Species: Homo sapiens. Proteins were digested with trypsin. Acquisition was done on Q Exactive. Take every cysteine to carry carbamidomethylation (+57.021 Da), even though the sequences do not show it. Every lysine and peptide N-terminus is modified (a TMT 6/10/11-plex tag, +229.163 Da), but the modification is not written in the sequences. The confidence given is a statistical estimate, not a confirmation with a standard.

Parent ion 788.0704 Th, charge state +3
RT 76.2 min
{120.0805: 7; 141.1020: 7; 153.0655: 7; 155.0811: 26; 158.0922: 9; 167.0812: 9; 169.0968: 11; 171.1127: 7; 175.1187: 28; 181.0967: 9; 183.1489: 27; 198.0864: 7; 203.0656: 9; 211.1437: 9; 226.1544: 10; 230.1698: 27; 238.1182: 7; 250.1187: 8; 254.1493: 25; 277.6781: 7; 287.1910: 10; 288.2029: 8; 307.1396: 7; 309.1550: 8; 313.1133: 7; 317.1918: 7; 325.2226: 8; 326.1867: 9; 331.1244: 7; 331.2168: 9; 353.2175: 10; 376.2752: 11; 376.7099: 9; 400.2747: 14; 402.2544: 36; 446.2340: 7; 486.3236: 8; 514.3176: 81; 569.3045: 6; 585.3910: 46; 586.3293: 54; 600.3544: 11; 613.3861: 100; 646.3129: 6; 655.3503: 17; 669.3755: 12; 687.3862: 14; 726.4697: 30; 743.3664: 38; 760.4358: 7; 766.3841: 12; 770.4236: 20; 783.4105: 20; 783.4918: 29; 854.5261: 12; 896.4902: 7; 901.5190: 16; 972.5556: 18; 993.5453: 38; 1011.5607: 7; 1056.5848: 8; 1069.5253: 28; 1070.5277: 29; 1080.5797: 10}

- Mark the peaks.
  - y1, 175.1187
- y2, 288.2029
- y5, 586.3293
- b1, 287.1910
- b2, 400.2747
- b3, 514.3176
- b4, 613.3861
- b5, 726.4697
- b6, 783.4918
- b7, 854.5261
- b9, 1056.5848
- y1-NH3, 158.0922
- y5-NH3, 569.3045
- y6-H3PO4, 655.3503
- y7-H3PO4, 783.4105
- y8-H3PO4, 896.4902
- y9-H3PO4, 993.5453
- y10-H3PO4, 1080.5797
- a3, 486.3236
- a4, 585.3910
- int IG, 171.1127
- int PL-CO, 183.1489
- int SD, 203.0656
- int PL, 211.1437
- int SDQ-H2O, 313.1133
- int SDQ, 331.1244
- cleaved tag, 230.1698

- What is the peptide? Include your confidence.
  GLNVIGASDQSPLQS[Phospho]PSNLR
How sure: 99%
Other possibilities: none found

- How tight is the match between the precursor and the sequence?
  The mass error is +0.1 ppm, as the calculated m/z is 788.0704.

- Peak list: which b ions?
  b1, b2, b3, b4, b5, b6, b7 and b9.

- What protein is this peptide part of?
  Pleckstrin homology domain-containing family A member 5 (PLEKHA5, Q9HAU0), residues 923 to 942.